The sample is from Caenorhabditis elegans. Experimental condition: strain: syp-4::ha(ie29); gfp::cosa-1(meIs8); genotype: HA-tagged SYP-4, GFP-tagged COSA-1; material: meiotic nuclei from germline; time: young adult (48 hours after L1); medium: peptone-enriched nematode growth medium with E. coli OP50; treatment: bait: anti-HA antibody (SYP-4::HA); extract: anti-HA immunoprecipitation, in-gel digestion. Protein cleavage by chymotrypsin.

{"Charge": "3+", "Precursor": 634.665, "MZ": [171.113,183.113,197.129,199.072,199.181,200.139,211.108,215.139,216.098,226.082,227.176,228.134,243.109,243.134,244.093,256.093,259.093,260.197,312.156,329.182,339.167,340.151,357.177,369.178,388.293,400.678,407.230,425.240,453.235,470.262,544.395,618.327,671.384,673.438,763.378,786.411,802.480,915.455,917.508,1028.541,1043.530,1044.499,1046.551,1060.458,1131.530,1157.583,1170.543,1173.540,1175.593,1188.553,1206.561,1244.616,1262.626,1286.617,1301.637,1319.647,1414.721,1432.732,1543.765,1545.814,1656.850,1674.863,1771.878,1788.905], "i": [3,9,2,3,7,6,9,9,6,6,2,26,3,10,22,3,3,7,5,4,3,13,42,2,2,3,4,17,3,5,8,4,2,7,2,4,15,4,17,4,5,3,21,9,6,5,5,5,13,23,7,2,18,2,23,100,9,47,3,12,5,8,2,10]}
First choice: INELIGSEEDEERKKL
ID confidence: firm
Modified residues: none | Molecular formula: C80H136N22O31 | Backbone bonds with an ion: 14 of 15 | Protein: Mitochondrial import receptor subunit tomm-70 (tomm-70, Q02335) | Position in protein: 281-296 | Protein's organism: Caenorhabditis elegans | Stretches of unproven order: K15-L16
Fragment annotation: 171.113 (internal-IG), 199.181 (internal-LI-CO), 200.139 (a2), 211.108 (b2-NH3), 215.139 (internal-EL-CO), 216.098 (internal-NE-CO), 226.082 (internal-NE-H2O), 227.176 (internal-LI), 228.134 (b2), 243.134 (internal-EL), 244.093 (internal-NE), 259.093 (internal-EE), 260.197 (y2), 329.182 (a3), 339.167 (b3-H2O), 340.151 (b3-NH3), 357.177 (b3), 388.293 (y3), 453.235 (b4-NH3), 470.262 (b4), 544.395 (y4), 673.438 (y5), 802.480 (y6), 917.508 (y7), 1028.541 (y8-H2O), 1046.551 (y8), 1157.583 (y9-H2O), 1175.593 (y9), 1244.616 (y10-H2O), 1262.626 (y10), 1301.637 (y11-H2O), 1319.647 (y11), 1414.721 (y12-H2O), 1432.732 (y12), 1545.814 (y13), 1656.850 (y14-H2O), 1674.863 (y14), 1771.878 (y15-NH3), 1788.905 (y15)